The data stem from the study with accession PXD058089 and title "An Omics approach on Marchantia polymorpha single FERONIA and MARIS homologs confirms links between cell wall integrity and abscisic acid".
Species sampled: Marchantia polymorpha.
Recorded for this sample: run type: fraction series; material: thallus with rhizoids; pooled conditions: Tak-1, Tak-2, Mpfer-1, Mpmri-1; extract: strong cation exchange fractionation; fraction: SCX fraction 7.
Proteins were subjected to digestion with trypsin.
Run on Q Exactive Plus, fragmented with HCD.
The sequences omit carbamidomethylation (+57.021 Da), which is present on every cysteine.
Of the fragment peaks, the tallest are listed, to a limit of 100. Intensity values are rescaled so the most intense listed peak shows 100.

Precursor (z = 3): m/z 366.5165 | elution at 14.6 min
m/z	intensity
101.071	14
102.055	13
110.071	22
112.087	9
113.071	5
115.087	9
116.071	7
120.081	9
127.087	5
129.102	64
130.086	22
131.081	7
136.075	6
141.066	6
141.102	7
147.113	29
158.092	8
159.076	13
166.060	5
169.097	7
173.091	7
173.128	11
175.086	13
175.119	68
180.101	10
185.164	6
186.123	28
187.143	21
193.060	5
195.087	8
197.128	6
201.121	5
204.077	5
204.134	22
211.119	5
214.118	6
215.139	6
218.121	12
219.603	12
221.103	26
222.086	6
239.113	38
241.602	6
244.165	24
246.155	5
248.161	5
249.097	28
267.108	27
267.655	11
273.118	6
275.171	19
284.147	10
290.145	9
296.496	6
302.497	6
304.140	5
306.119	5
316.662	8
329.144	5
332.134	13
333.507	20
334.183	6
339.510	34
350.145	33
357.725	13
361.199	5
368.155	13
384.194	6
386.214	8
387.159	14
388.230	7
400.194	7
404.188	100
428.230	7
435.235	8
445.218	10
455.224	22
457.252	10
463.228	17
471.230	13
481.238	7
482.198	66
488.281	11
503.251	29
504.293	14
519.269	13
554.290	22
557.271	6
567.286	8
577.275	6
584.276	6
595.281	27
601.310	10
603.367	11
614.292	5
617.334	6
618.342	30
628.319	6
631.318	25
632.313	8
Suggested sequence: THQDLVNDR
Probability correct: 0.99
Precursor error: +1.4 ppm; Explained intensity: 35%; Precursor neutral mass: 1096.528 Da
Peak annotations:
y3	404.188
y1	175.119
b4	482.198
b2	239.113
b3-17	350.145
y4	503.251
b5	595.281
b2-18	221.103
Imm-H	110.071
y3-17	387.159
Imm-Q	101.071
b3-18^2	175.086
y2	290.145
Imm-R-17	112.087
y1-17	158.092
a5	567.286
y2-17	273.118
b4^2	241.602
b5-18	577.275
a2	211.119
internal VND	329.144